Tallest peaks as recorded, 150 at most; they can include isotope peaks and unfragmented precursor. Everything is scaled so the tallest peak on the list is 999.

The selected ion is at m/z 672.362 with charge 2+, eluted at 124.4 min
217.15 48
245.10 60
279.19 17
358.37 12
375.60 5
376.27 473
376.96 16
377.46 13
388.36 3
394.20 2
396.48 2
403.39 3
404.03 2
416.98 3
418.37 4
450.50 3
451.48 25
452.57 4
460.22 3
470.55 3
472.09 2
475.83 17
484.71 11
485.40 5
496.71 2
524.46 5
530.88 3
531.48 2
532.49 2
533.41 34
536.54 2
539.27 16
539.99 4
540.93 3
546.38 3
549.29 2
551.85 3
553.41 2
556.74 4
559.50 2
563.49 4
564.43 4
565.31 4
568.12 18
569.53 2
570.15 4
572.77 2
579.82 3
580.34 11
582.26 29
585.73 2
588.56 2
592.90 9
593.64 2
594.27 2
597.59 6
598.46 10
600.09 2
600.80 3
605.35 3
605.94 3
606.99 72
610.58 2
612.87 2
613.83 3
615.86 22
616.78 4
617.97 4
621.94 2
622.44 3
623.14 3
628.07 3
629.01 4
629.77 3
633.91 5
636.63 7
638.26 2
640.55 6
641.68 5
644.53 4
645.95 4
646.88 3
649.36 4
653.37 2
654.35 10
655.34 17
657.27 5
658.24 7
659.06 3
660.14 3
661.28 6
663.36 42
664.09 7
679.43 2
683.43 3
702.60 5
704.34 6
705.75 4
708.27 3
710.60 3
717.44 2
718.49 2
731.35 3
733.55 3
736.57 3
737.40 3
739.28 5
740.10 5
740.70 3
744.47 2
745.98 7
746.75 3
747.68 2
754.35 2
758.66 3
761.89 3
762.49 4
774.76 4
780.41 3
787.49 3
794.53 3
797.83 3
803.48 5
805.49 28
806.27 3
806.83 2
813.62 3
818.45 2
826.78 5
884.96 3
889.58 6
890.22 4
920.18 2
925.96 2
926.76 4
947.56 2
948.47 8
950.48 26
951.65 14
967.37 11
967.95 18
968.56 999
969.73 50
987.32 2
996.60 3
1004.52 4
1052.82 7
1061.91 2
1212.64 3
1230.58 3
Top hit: [TMTpro]-LGDNTYPFL (prob. 85%)
Formula: C57[13C]7H95N11[15N]2O18; Monoisotopic mass: 1342.7094 Da; Share of listed intensity explained: 64%; Backbone bonds with an ion: 2 of 8; Protein: S-arrestin (Sag, P20443); Peptide ends: one end was not made by the enzyme
Peak assignments:
  376.27 y3
  805.49 b5
  968.56 b6
  950.48 b6-H2O
  663.36 p-H2O 2+
  951.65 b6-H2O iso1
  969.73 b6 iso1

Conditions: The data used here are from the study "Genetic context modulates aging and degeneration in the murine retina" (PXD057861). Taxon: Mus musculus. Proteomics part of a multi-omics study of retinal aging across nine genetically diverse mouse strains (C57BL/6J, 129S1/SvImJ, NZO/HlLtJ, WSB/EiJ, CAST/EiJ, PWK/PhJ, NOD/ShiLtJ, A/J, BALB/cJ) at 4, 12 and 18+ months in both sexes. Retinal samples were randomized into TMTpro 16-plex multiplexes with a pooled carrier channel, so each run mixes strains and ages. Sample details: material: retina; mixed conditions: nine mouse strains at 4, 12 and 18 months, both sexes, plus pooled carrier channel. Proteins were subjected to digestion with trypsin. Acquired on Orbitrap Eclipse with CID. Fragment masses are of low resolution, good to about 0.5 m/z.